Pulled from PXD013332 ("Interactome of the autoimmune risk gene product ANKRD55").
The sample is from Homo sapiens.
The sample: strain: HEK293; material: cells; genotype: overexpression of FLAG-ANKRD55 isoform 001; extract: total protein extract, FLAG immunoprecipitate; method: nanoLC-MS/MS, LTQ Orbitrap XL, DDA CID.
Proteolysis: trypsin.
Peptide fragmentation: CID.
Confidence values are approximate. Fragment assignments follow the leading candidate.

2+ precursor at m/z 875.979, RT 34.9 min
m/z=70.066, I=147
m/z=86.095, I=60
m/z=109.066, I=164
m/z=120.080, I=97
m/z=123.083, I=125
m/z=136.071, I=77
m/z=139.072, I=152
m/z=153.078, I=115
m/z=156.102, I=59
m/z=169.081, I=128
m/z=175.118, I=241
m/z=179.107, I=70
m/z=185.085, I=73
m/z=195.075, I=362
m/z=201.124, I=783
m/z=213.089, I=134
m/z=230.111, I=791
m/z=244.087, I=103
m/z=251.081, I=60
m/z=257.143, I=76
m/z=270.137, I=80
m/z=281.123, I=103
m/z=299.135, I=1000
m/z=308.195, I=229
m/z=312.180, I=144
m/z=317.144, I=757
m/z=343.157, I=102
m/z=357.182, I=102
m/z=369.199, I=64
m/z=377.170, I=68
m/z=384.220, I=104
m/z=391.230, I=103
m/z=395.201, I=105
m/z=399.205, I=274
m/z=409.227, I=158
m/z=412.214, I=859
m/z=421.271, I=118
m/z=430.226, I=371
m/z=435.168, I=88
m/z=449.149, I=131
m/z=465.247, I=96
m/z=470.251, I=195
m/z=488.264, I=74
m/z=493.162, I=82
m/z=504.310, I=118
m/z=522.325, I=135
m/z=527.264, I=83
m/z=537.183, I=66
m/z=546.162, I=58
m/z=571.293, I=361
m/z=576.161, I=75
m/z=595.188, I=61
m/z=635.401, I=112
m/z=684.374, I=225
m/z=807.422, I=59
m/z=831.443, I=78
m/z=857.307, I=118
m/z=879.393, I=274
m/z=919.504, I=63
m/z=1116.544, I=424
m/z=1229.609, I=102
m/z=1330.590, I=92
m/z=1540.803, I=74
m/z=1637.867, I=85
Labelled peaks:
m/z 175.12: y1+
m/z 312.18: y2+
m/z 399.21: y3+
m/z 470.25: y4+
m/z 571.29: y5+
m/z 684.37: y6+
m/z 831.44: y7+
m/z 1116.54: y10+
m/z 1229.61: y11+
m/z 1540.80: y14+
m/z 1637.87: y15+
m/z 308.20: b3+
m/z 421.27: b4+
m/z 522.33: b5+
m/z 635.40: b6+
m/z 504.31: b5-H2O+
m/z 70.07: P immonium
m/z 86.10: L/I immonium
m/z 120.08: F immonium
Peptide: LPPITLGNNFLTASHR
Confidence: 99%
Chemical formula: C79H127N23O22 | Backbone bonds with an ion: 13 of 15 | Taxon: Homo sapiens | Measured neutral mass: 1749.943 Da | Cleavage: one end was not made by the enzyme | Order not fixed by the main ion series: G7-N9